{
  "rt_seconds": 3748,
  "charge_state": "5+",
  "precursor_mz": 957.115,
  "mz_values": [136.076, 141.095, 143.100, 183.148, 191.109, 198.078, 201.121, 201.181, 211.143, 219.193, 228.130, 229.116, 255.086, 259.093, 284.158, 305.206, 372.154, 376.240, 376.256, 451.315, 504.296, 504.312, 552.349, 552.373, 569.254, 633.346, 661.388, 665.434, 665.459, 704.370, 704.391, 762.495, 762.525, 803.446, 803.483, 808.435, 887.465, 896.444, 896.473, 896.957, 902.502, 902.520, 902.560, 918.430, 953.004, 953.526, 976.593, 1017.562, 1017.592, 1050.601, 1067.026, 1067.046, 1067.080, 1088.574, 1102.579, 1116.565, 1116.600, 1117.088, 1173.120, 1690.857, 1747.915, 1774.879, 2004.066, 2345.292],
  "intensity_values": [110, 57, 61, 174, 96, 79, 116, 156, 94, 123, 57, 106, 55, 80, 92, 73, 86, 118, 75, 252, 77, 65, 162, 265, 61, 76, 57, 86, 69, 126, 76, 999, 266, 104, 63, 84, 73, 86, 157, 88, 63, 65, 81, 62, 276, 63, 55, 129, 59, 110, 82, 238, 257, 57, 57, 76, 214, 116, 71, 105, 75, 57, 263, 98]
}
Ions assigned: 451.315 -> y1, 552.373 -> y2, 665.459 -> y3, 762.495 -> y4, 976.593 -> y6, 902.502 -> y13(2+), 376.256 -> b1, 504.312 -> b2, 633.346 -> b3, 704.391 -> b4, 803.446 -> b5, 902.520 -> b6, 1017.562 -> b7, 1690.857 -> b13, 896.473 -> b14(2+), 953.004 -> b15(2+), 2004.066 -> b16, 1067.046 -> b17(2+), 1116.600 -> b18(2+), 2345.292 -> b19, 1173.120 -> b19(2+), 1774.879 -> b14-17, 887.465 -> b14-18(2+), 953.526 -> parent-18(5+), 183.148 -> internal-PL-28, 201.121 -> internal-VE-28, 211.143 -> internal-PL, 229.116 -> internal-VE, 136.076 -> Imm-Y
Rank 1: (itraq8)-AQEAVVN(deam)GRPFSETLVEVLYNINEQLQTEDIDVPLTK(itraq8) (confidence 0.98)
Modified residues: an iTRAQ 8-plex tag on the N-terminus, deamidation on N7 and an iTRAQ 8-plex tag on K37 | Elemental formula: C198[13C]14H342N52[15N]2O70 | Explained intensity: 58% | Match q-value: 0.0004 | Precursor neutral mass: 4780.539 Da | Order not fixed by the main ion series: G8-E13, Y20-E24, Q25-I31, D32-V33

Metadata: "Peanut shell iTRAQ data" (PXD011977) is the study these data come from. The sample originates from Arachis hypogaea. Sample details: run type: fraction series; material: shell; extract: high-pH reversed-phase peptide fraction; itraq channels: mixed treatment conditions. Protease: trypsin. MS instrument: TripleTOF 5600.